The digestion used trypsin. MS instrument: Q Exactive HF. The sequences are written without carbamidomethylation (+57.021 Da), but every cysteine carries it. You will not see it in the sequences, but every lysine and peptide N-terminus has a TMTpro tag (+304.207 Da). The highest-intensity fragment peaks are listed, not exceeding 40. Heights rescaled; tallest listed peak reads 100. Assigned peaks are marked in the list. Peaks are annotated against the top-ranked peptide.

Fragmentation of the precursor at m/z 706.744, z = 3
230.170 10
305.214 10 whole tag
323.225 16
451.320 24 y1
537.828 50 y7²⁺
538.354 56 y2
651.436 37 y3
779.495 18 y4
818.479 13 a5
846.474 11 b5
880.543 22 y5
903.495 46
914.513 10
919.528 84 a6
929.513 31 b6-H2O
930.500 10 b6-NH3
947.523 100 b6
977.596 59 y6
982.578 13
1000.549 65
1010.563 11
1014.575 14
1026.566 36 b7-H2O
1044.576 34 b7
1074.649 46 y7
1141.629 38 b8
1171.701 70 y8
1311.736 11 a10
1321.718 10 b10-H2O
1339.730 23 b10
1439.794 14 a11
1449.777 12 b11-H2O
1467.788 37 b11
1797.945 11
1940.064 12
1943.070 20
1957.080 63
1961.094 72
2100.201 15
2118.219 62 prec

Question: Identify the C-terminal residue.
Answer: K, that is, lysine.

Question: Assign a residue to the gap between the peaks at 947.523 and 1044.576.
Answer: Delta = 97.053; match: proline (P) (residue mass 97.053).

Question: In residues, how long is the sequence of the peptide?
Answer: It contains 14 residues.

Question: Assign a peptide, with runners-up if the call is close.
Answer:
1. RPSNSTPPPTQLSK 0.99

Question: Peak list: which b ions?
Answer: b5, b6, b7, b8, b10 and b11.

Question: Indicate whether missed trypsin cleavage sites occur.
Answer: Missed cleavages: none.

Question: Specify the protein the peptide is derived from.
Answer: Serine/threonine-protein phosphatase 2A 56 kDa regulatory subunit (Ppp2r5d, A0A8I6A6K6), residues 127 to 140; it is shared, with other genes numbering 1.